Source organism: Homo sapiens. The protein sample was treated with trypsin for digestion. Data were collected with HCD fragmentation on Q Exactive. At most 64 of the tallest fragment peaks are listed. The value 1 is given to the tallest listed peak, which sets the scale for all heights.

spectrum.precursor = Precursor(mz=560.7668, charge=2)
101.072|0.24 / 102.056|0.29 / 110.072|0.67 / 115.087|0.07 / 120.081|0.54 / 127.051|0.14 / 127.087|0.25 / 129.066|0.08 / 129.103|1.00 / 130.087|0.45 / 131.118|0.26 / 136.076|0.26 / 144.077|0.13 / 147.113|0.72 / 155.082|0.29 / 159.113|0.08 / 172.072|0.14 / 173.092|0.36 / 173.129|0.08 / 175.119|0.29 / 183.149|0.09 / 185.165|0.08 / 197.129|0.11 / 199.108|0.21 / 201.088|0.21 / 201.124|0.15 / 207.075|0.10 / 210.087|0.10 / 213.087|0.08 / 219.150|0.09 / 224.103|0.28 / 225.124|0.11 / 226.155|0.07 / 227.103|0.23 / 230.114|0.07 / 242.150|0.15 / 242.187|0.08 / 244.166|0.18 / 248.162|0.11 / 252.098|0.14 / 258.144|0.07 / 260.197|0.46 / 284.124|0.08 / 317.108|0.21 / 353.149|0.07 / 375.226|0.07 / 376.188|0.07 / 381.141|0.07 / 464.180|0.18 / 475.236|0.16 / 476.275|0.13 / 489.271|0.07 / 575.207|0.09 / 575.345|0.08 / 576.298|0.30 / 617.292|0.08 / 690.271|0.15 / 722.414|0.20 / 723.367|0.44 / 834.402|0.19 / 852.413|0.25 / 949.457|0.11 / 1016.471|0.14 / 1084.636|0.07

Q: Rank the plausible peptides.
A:
- NGPEFSNDIK (confidence 99%)

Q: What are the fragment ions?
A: E immonium (102.06); F immonium (120.08); y1-H2O+ (129.10); y1-NH3+ (130.09); a2+ (144.08); y1+ (147.11); b2+ (172.07); y2-H2O+ (242.19); b3-NH3+ (252.10); y2+ (260.20); internal GPE (284.12); internal SND (317.11); y3+ (375.23); b4-NH3+ (381.14); internal FSND (464.18); y8++ (475.24); y4+ (489.27); y5+ (576.30); internal PEFSND (690.27); y6+ (723.37); y7-H2O+ (834.40); y7+ (852.41); y8+ (949.46)

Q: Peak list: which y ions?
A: y1, y2, y3, y4, y5, y6, y7 and y8.